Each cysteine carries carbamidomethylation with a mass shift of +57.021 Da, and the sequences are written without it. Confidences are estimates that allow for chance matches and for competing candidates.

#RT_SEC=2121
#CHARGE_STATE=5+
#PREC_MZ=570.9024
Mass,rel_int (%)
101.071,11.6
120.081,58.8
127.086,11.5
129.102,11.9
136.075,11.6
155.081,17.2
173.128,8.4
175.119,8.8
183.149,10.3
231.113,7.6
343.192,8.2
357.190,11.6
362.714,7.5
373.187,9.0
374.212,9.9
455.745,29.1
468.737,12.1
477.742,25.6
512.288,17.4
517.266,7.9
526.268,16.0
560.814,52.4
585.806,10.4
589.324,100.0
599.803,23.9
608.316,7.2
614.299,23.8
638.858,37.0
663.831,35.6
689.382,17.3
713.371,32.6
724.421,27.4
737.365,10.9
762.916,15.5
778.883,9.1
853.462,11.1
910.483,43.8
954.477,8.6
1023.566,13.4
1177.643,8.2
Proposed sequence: YKGQHVPGSPFQFTVGPLGEGGAHKVR (prob. 0.99)
Modifications: none | Molecular formula: C130H196N38O35 | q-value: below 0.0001 | Residues whose order the peaks leave open: Y1-H5, P7-S9, G21-V26
Labelled peaks: 589.324: y12²⁺, 120.081: immonium F, 560.814: y11²⁺, 910.483: y9, 638.858: y13²⁺, 663.831: b12²⁺, 713.371: b6, 455.745: y9²⁺, 724.421: y7, 477.742: b9²⁺, 599.803: b11²⁺, 614.299: b5, 512.288: y10²⁺, 689.382: y14²⁺, 155.081: int(PG), 526.268: b10²⁺, 762.916: y15²⁺, 1023.566: y10, 468.737: b9-H2O²⁺, 357.190: b6²⁺, 101.071: immonium Q, 136.075: immonium Y, 127.086: int(PG-CO), 853.462: y8, 737.365: b13²⁺, 374.212: y11³⁺, 778.883: b14-H2O²⁺, 373.187: int(PFQ), 175.119: y1, 954.477: b9, 1177.643: y12, 517.266: b10-H2O²⁺, 362.714: y7²⁺

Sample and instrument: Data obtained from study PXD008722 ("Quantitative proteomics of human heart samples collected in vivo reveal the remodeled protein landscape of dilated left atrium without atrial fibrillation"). The sample material stems from Homo sapiens. Recorded for this sample: material: right atrium biopsy; clinical group: mitral valve regurgitation; fraction: 6. The sample was digested using trypsin. Fragment spectra were generated by HCD and measured on Q Exactive.